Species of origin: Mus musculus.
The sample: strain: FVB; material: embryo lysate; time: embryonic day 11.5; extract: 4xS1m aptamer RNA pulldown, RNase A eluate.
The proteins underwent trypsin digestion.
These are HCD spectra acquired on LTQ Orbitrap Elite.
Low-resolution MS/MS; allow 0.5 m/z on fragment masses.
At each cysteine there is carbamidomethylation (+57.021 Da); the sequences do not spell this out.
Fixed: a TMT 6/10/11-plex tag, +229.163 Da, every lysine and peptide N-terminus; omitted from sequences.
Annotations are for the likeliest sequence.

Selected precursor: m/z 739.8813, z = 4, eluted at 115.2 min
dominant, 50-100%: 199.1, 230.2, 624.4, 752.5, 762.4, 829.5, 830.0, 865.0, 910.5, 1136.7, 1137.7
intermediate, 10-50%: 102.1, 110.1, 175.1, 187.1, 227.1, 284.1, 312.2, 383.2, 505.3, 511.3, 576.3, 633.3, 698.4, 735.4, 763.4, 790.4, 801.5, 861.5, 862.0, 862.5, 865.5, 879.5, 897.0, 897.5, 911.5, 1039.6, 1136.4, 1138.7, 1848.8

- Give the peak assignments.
  175.1 = y1 +R; 312.2 = y2 +H; 383.2 = y3 +A; 511.3 = y4 +Q; 624.4 = y5 +L; 752.5 = y6 +Q; 910.5 = y8 +GT; 1039.6 = y9 +E; 1136.7 = y10 +P; 505.3 = b2 +M(ox)Q; 576.3 = b3 +A; 633.3 = b4 +G; 762.4 = b5 +E; 861.5 = b12++; 110.1 = imm(H); 763.4 = b5 iso1; 911.5 = y8 iso1; 1137.7 = y10 iso1

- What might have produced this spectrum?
  M(ox)QAGEIGEMKDGVPEGTQLQAHR, 0.99

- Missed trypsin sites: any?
  Missed cleavages: 1; C-terminal to K10.

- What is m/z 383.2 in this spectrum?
  mz=383.2; ion=y3; description=the last 3 residues (AHR), charge 1+

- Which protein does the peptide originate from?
  Y-box-binding protein 3 (Ybx3, Q9JKB3), residues 251 to 273.

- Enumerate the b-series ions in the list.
  b2, b3, b4, b5 and b12.